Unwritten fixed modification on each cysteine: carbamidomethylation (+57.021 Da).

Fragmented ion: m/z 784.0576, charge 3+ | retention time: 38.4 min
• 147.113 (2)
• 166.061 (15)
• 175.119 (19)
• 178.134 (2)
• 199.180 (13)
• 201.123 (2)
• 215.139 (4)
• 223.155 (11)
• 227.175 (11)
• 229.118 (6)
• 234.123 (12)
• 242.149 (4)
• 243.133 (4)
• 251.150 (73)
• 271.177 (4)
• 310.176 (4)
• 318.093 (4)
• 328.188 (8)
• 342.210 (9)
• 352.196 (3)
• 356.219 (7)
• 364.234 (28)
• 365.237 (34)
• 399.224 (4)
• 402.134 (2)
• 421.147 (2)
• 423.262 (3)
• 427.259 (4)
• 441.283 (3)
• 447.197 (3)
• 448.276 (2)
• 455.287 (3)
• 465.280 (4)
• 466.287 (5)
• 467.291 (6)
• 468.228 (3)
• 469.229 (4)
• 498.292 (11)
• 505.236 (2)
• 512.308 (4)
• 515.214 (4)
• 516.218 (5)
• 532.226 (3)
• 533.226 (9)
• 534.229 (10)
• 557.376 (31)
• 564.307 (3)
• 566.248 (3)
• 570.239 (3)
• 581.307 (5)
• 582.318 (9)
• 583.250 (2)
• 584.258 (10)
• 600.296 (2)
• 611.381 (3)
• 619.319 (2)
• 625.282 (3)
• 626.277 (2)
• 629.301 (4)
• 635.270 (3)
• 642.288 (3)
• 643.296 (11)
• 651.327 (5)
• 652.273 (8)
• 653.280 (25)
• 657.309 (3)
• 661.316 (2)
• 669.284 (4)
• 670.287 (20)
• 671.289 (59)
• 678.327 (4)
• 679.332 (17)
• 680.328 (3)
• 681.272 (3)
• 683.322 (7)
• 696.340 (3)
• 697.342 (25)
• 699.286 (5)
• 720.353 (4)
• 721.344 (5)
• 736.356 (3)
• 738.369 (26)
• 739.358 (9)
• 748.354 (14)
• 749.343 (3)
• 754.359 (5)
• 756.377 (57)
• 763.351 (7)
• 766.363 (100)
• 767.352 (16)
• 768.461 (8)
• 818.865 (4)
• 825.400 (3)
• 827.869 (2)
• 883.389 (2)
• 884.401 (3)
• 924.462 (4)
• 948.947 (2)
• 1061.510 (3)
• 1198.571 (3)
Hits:
* ILEVLQEPDN(deam)HHVSAEDLYK - 0.85
* anything else - 0.15
Error: +0.9 ppm
Matched intensity: 11%
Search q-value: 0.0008
Protein match: Ferric uptake regulation protein (fur, P0A9B1)
Species: Escherichia coli
Residues whose order the peaks leave open: L5-Q6, P8-D9, A15-D17
Matched peaks:
738.369: y6
199.180: a2
227.175: b2
356.219: b3
763.351: y13++
721.344: y6-NH3
720.353: y6-H2O
818.865: y14-H2O++
310.176: y2
924.462: y8
423.262: y3
455.287: b4
657.309: y11++
825.400: y7
1198.571: y10
827.869: y14++
883.389: y15-NH3++
147.113: y1

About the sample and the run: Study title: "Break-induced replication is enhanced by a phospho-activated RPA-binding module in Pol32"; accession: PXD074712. Species listed for the study: Escherichia coli and Saccharomyces cerevisiae. The study asks whether the Pol32 subunit of DNA polymerase delta contains a phosphorylation-regulated RPA-binding module that promotes break-induced replication. Recombinant Trx-Pol32 RBM fusion protein, expressed in E. coli, was phosphorylated in vitro by different TAP-tagged yeast kinases. Phosphorylation sites were then mapped by mass spectrometry. Experimental condition: material: recombinant Trx-Pol32 RBM (aa 248-264) fusion protein expressed in E. coli; treatment: in vitro kinase reaction with TAP-tagged Rim11. Proteolysis: trypsin. For these measurements the instrument was Orbitrap Exploris 480 and fragmentation was done by HCD.